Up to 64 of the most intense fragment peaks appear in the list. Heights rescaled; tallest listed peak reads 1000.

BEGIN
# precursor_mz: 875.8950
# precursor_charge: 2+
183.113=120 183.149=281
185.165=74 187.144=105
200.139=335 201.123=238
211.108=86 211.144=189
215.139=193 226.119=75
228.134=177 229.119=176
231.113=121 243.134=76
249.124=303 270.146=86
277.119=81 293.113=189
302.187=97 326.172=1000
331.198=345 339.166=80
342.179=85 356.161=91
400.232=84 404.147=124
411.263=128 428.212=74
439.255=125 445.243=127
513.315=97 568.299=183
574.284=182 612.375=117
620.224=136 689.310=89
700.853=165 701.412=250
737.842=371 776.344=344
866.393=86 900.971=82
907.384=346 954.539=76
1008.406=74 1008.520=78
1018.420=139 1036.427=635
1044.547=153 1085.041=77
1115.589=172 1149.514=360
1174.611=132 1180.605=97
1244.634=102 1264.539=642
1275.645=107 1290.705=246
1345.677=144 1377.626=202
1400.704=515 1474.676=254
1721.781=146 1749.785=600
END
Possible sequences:
* EFPLDIEMSDENPSK [very high]
Mods: none
Calculated monoisotopic mass: 1749.7767 Da
Backbone bonds with an ion: 11 of 14
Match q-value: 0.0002
Protein: GTPase-activating protein BEM2/IPL2 (BEM2, P39960)
Measured neutral mass: 1749.775 Da
Order not shown by the fragments: E1-F2, P13-K15
Fragment ions: y3 at 331.198, y4 at 445.243, y5 at 574.284, y6 at 689.310, y7 at 776.344, y8 at 907.384, y9 at 1036.427, y10 at 1149.514, y11 at 1264.539, y12 at 1377.626, y13 at 1474.676, y13^2 at 737.842, b2 at 277.119, y4-NH3 at 428.212, y9-H2O at 1018.420, b3-H2O at 356.161, a2 at 249.124, int. PLD at 326.172, int. PLDI at 439.255, int. PLDIE at 568.299

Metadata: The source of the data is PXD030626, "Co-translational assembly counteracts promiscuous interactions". Sample: Saccharomyces cerevisiae. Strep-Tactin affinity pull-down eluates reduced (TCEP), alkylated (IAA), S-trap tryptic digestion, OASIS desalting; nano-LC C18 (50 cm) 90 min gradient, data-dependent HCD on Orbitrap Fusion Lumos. Experimental condition: material: affinity pull-down eluate. Digestion was done with trypsin. Mass spectrometer used: Orbitrap Fusion Lumos. Where isotope peaks gave a fragment's charge, it was converted to its singly charged m/z.